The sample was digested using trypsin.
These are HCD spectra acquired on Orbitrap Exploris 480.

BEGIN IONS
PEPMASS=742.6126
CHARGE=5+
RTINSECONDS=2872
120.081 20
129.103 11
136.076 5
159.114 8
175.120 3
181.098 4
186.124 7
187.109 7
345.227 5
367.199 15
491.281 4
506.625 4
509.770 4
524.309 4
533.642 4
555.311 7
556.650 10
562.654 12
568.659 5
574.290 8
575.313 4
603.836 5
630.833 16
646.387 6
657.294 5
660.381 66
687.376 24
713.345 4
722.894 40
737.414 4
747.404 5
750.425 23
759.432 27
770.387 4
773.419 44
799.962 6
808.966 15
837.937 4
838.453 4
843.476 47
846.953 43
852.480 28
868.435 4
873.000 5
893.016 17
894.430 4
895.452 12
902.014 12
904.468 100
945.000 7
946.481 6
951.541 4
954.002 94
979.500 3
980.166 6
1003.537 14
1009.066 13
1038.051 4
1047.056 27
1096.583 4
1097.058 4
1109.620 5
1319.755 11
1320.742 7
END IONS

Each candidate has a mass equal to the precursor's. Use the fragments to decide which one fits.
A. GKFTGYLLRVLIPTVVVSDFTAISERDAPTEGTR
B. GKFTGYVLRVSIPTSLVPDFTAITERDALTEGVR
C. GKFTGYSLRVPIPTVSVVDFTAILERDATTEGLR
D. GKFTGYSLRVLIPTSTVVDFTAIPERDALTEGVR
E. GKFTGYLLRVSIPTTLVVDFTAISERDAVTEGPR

C
Matched b and y ions stand at 2 for A, 2 for B, 29 for C, 7 for D and 3 for E.

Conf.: secure
Annotated peaks: {"904.468": "y16++", "954.002": "y17++", "660.381": "b12++", "843.476": "b16-H2O++", "773.419": "y14++", "846.953": "y15++", "722.894": "y13++", "852.480": "b16++", "1047.056": "y19++", "759.432": "b14++", "687.376": "y12++", "750.425": "b14-H2O++", "120.081": "imm. F", "893.016": "b17-H2O++", "630.833": "y11++", "808.966": "b15++", "1003.537": "y18++", "1009.066": "b19++", "902.014": "b17++", "1319.755": "b12+", "574.290": "y10++", "159.114": "int. VS-CO", "187.109": "int. VS", "555.311": "b10++", "186.124": "b2+", "945.000": "y17-H2O++", "799.962": "b15-H2O++", "345.227": "y3+", "136.076": "imm. Y", "747.404": "y7+", "568.659": "b16+++", "603.836": "b11++", "1109.620": "b10+", "1096.583": "y20++", "506.625": "b14+++", "1038.051": "y19-H2O++", "575.313": "y5+", "509.770": "y9++", "175.120": "y1+"}